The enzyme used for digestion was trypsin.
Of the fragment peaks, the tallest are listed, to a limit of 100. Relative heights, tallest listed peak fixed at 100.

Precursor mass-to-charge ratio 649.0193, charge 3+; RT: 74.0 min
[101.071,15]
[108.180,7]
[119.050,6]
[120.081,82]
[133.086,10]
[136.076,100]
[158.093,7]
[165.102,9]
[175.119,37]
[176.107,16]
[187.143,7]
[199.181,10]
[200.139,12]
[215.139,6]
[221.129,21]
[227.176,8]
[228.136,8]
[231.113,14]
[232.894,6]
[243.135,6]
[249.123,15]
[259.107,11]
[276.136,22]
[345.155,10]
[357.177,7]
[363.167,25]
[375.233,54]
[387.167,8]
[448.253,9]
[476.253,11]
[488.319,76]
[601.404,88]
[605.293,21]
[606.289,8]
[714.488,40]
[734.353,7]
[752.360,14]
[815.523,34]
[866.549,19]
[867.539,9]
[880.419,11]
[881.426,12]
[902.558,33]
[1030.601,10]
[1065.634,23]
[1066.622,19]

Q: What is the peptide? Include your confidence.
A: FTNIEFQYSTLLLSIR
Assignment confidence: 99%

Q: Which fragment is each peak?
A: 101.071 = imm Q, 120.081 = imm F, 136.076 = imm Y, 158.093 = y1-NH3, 175.119 = y1, 187.143 = internal TL-CO, 199.181 = internal LL-CO, 200.139 = internal NI-CO, 215.139 = internal TL, 221.129 = a2, 227.176 = internal LL, 228.136 = internal NI, 231.113 = b2-H2O, 243.135 = internal IE, 249.123 = b2, 276.136 = internal FQ, 345.155 = b3-H2O, 357.177 = internal NIE, 363.167 = b3, 375.233 = y3, 448.253 = a4, 476.253 = b4, 488.319 = y4, 601.404 = y5, 605.293 = b5, 714.488 = y6, 734.353 = b6-H2O, 752.360 = b6, 880.419 = b7, 1065.634 = y9

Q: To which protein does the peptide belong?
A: Teneurin-2 (Tenm2, Q9WTS5, Mus musculus), residues 2655 to 2670; the same sequence is also encoded elsewhere (other genes: 1).

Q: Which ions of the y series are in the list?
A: y1, y3, y4, y5, y6 and y9.

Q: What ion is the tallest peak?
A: m/z 136.076: imm Y, the immonium ion of tyrosine.